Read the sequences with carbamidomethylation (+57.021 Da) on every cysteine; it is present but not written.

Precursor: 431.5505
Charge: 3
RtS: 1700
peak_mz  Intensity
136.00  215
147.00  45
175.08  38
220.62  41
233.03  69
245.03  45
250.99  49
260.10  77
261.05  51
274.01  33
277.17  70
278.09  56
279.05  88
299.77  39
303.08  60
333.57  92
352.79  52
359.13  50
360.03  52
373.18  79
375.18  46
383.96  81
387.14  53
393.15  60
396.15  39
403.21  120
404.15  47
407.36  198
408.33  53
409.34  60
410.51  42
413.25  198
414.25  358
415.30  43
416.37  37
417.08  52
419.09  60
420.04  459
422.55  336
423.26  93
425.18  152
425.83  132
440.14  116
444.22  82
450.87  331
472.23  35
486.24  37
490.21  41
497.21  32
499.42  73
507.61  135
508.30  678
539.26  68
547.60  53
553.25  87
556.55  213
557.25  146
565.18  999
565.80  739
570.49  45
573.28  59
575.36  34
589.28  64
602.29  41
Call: YNN(+0.98)SFILHQR
Match probability: 90%
Lower-ranked matches: YN(+0.98)NSFILHQR (prob. 5%)
The site of the modification is ambiguous.
Modifications: deamidation on N3; Calculated mass: 1291.6309 Da; Precursor error: -1.0 ppm; Matched intensity: 37%; Cleavages seen: 8 of 9; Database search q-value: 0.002; Residues whose order the peaks leave open: F5-I6
Fragment assignments (first sequence): immonium Y (136.00) | y1 (175.08) | y2 (303.08) | b3 (393.15) | y6^2 (407.36) | y3-17 (423.26) | precursor-18^3 (425.83) | y3 (440.14) | y7^2 (450.87) | y8^2 (508.30) | y4 (553.25) | y9^2 (565.18)

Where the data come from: Sample details: run type: standard; material: synthetic tryptic peptide pool. Instrument: Orbitrap Fusion ETD; fragmentation: CID. Fragments were measured at unit resolution, so match them within 0.5 m/z. Source: synthetic peptides.